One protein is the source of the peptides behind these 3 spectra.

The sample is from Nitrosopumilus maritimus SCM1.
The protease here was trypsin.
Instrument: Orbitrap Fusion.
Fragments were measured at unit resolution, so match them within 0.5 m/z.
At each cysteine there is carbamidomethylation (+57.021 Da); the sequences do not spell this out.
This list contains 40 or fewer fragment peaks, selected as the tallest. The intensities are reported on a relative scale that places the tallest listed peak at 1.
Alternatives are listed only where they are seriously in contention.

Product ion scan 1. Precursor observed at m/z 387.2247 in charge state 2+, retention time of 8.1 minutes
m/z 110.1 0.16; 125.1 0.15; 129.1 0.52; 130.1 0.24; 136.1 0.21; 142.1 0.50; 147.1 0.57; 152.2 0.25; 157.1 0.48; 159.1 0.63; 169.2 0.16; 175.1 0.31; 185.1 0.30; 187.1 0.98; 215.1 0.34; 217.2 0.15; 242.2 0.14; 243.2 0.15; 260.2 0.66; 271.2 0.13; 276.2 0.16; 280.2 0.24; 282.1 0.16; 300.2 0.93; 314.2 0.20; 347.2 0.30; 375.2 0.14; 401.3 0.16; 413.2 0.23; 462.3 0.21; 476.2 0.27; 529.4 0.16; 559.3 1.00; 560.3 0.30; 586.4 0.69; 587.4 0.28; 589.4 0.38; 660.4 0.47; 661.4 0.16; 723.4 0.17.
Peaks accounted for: 129.1 is y1-H2O+; 147.1 is y1+; 187.1 is a2+; 215.1 is b2+; 242.2 is y2-H2O+; 243.2 is y2-NH3+; 260.2 is y2+; 280.2 is y5++; 375.2 is y3+; 462.3 is y4+; 559.3 is y5+; 560.3 is y5+ iso1; 660.4 is y6+; 661.4 is y6+ iso1
Top hit: LTPSDIK
Match probability: 99%

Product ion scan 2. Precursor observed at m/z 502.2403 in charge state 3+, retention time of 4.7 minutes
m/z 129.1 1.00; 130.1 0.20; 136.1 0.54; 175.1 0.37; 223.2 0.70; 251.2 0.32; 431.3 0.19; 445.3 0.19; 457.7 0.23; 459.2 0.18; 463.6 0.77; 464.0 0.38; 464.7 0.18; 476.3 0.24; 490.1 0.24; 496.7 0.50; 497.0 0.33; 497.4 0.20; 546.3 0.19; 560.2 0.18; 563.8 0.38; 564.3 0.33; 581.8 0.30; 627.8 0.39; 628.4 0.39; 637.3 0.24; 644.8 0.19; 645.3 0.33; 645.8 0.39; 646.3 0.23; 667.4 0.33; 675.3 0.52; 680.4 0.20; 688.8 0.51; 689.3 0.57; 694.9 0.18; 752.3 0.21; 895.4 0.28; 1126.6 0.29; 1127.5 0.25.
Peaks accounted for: 136.1 is immonium Y; 175.1 is y1+; 431.3 is y3+; 496.7 is p-H2O+++; 560.2 is y4+; 563.8 is y10++; 645.3 is y11++; 667.4 is b7+; 675.3 is y5+; 688.8 is y12++; 895.4 is y7+; 1126.6 is y10+; 1127.5 is y10+ iso1
Top hit: KSYGSSGYDEQKR
Match probability: 99%

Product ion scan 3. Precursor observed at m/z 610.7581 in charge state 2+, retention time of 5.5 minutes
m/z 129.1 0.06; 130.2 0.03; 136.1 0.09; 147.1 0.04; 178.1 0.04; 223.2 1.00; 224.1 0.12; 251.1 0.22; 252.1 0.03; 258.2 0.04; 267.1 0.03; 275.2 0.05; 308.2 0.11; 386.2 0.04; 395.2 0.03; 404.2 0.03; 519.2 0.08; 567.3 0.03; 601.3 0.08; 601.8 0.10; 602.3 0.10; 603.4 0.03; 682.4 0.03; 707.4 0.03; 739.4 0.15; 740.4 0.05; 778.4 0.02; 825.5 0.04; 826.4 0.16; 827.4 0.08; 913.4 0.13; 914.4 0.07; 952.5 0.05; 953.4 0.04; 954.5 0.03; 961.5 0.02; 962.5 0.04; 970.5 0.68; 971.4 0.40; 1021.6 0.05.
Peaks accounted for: 129.1 is y1-H2O+; 136.1 is immonium Y; 147.1 is y1+; 223.2 is a2+; 251.1 is b2+; 258.2 is y2-NH3+; 275.2 is y2+; 308.2 is b3+; 386.2 is y3-H2O+; 395.2 is b4+; 404.2 is y3+; 519.2 is y4+; 567.3 is y10++; 601.8 is p-H2O++; 682.4 is y5+; 739.4 is y6+; 740.4 is y6+ iso1; 826.4 is y7+; 827.4 is y7+ iso1; 913.4 is y8+; 914.4 is y8+ iso1; 952.5 is y9-H2O+; 970.5 is y9+; 971.4 is y9+ iso1
Top hit: SYGSSGYDEQK
Match probability: 99%

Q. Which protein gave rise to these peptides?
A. Argininosuccinate lyase (argH, A9A331).

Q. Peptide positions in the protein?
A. LTPSDIK (399-405), KSYGSSGYDEQKR (435-447), SYGSSGYDEQK (436-446).

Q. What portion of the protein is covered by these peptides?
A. 20 of 485 residues covered (4%).